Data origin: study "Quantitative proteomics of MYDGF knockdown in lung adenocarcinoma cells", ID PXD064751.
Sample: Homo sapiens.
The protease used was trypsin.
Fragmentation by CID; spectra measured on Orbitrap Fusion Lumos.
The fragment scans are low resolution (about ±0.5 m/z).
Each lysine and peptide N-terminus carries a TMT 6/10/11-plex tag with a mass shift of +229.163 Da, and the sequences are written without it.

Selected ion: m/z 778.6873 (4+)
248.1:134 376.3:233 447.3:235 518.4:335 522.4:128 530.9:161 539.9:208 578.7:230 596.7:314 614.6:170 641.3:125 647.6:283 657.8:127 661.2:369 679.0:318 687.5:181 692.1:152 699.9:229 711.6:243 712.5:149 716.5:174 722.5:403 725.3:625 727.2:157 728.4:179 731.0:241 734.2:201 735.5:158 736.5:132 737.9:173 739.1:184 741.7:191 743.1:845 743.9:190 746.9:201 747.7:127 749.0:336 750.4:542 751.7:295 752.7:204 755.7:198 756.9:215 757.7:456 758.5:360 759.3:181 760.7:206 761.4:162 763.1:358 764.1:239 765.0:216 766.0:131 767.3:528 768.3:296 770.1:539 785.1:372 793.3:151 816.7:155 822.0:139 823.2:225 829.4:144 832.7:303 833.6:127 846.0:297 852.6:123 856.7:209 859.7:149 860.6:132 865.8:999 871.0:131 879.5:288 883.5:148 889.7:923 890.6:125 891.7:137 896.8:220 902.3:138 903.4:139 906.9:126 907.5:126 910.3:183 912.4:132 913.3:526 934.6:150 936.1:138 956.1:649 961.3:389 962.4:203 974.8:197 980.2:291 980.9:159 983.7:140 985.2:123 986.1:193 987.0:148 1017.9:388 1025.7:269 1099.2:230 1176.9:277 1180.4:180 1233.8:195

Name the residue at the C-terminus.
Lysine (K).

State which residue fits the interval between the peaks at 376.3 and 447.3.
Between the peaks lies a gap of 71.0, matching alanine (A), for which the residue mass is 71.0.

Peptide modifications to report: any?
No.

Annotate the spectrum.
b19^3: 865.8
b10^2: 725.3
y14^2: 961.3
y15^2: 1017.9
b17^3: 785.1
b9^2: 661.2
y3: 518.4
y15^3: 679.0
b8^2: 596.7
y12^2: 832.7
y4 or y9^2: 647.6
b17^2: 1176.9
y2: 447.3
y1: 376.3
y13^2: 896.8
b7^2: 539.9
b14^2: 974.8

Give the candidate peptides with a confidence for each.
HLQLQTQLEQLQEETFRLEAAK, probability 90%